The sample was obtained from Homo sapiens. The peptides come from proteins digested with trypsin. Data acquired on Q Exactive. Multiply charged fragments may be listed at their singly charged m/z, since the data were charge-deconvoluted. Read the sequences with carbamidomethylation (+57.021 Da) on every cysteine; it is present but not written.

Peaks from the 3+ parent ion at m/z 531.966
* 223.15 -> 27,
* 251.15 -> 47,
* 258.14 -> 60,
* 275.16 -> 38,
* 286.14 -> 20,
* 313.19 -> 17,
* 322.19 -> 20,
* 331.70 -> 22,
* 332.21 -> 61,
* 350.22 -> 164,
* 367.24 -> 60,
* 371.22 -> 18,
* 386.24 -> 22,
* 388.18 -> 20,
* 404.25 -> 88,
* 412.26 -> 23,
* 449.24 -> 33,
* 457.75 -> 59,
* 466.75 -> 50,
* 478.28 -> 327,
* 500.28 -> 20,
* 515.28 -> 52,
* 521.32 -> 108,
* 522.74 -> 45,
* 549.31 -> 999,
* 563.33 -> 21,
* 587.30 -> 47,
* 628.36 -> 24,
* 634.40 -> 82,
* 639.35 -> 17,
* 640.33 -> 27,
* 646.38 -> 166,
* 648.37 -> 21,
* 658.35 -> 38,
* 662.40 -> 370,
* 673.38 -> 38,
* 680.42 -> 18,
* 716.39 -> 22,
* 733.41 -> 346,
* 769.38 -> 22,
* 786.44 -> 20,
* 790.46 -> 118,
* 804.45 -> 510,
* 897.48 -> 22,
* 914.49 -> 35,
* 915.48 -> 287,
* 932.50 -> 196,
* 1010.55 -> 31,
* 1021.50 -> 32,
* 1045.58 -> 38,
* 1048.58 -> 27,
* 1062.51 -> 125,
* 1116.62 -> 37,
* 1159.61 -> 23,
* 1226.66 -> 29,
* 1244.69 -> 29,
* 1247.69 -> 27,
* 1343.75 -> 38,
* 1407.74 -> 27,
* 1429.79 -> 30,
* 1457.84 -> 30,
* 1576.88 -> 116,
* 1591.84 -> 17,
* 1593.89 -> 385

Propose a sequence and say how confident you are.
HLVQALQASLEKEK (confidence 0.99)

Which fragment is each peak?
b5 (549.31) | y7 (804.45) | precursor (1593.89) | b6 (662.40) | y6 (733.41) | b4 (478.28) | y8-NH3 (915.48) | y8 (932.50) | y5 (646.38) | b3 (350.22) | b7 (790.46) | a5 (521.32) | y3 (404.25) | a6 (634.40) | b3-H2O (332.21) | y2-H2O (258.14) | y8-H2O 2+ (457.75) | y4-H2O (515.28) | y8 2+ (466.75) | b2 (251.15) | y9 (1045.58) | y12 (1343.75) | y10 (1116.62) | y8-H2O (914.49) | b13-H2O (1429.79) | y11 (1244.69) | y11-H2O (1226.66) | a2 (223.15) | y5-H2O (628.36) | LVQA internal (412.26) | y3-H2O (386.24) | b6 2+ (331.70) | y6-NH3 (716.39) | y7-H2O (786.44) | QAL internal (313.19)

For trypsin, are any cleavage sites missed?
The missed-cleavage count is 1, with no cut after K12.

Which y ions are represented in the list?
y3, y5, y6, y7, y8, y9, y10, y11 and y12.

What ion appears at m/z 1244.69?
m/z 1244.69 is assigned as y11, that is, the last 11 residues (QALQASLEKEK), charge 1+.

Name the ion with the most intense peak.
The ion at m/z 549.31 is b5, corresponding to the first 5 residues (HLVQA), charge 1+.